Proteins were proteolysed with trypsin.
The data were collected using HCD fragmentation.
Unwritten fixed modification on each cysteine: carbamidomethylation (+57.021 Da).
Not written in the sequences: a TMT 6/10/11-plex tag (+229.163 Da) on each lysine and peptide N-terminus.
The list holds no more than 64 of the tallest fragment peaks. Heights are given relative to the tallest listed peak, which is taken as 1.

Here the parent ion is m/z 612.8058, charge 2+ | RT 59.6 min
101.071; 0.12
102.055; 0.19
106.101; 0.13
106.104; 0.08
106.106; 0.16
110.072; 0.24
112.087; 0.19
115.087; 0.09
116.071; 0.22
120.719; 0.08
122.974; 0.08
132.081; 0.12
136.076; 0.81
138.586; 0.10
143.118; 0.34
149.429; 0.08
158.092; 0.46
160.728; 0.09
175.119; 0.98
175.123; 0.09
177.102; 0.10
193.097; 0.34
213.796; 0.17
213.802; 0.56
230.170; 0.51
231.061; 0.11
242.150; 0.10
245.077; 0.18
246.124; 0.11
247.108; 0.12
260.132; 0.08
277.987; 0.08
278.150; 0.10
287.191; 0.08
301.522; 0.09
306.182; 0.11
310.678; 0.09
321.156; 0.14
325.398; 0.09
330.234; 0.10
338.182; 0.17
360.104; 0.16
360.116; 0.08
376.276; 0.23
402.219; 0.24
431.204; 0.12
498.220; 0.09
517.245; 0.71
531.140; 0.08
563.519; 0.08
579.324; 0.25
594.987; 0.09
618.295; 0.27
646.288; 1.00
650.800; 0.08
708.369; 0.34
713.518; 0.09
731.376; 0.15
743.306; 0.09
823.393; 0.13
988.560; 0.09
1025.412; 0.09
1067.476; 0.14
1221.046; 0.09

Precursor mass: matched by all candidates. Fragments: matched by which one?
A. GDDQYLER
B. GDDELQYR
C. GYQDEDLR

B

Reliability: near certain, 99%
Peak annotations: {"immonium Q": 101.071, "immonium E": 102.055, "immonium R-NH3": 112.087, "immonium Y": 136.076, "y1-NH3": 158.092, "y1": 175.119, "cleaved tag": 230.170, "int(DD)": 231.061, "int(LQ)": 242.150, "int(DE)": 245.077, "b1": 287.191, "y2-NH3": 321.156, "y2": 338.182, "int(DDE)": 360.104, "b2": 402.219, "b3": 517.245, "y4": 579.324, "a4": 618.295, "b4": 646.288, "y5": 708.369, "y6": 823.393}